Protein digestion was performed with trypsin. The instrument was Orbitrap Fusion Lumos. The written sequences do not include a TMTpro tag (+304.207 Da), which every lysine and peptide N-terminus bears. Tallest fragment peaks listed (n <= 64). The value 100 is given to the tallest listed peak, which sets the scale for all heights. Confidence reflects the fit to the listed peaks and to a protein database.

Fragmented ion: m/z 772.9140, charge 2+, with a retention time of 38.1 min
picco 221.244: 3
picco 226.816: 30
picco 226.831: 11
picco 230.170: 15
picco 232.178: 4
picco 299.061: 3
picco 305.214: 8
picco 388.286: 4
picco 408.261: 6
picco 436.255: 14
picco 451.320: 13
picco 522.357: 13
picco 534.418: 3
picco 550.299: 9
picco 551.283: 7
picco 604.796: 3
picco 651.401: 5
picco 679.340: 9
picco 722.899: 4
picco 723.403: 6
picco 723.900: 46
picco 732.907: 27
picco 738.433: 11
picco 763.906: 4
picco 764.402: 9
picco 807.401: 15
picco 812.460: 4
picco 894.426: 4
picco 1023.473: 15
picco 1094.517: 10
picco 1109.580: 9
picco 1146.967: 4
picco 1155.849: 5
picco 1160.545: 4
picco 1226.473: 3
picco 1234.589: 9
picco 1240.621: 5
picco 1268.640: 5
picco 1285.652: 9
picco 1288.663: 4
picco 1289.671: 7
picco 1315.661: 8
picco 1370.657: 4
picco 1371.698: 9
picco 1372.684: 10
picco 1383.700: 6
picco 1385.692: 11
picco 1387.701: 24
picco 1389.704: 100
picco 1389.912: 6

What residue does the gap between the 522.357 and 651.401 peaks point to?
The two peaks differ by 129.044; this matches glutamine (Q) with deamidation, residue mass 129.043.

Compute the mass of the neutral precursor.
1543.813 Da, calculated as (m/z − 1.00728) × 2.

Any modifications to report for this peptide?
Yes, the peptide bears deamidation on Q6.

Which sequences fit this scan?
  MNEQSQ[Deamidated]AK (confident)

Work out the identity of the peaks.
cleaved tag (305.214) | a(1)+ (408.261) | b(1)+ (436.255) | y(1)+ (451.320) | y(2)+ (522.357) | b(2)+ (550.299) | y(3)+ (651.401) | b(3)+ (679.340) | y(4)+ (738.433) | precursor-H2O++ (763.906) | precursor-NH3++ (764.402) | b(4)+ (807.401) | b(5)+ (894.426) | b(6)+ (1023.473) | b(7)+ (1094.517) | y(7)+ (1109.580)

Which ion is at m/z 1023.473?
The ion observed at m/z 1023.473 is b(6)+. It represents the first 6 residues (MNEQSQ), charge 1+.

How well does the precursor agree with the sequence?
Error -1.7 ppm vs. calculated m/z 772.9153.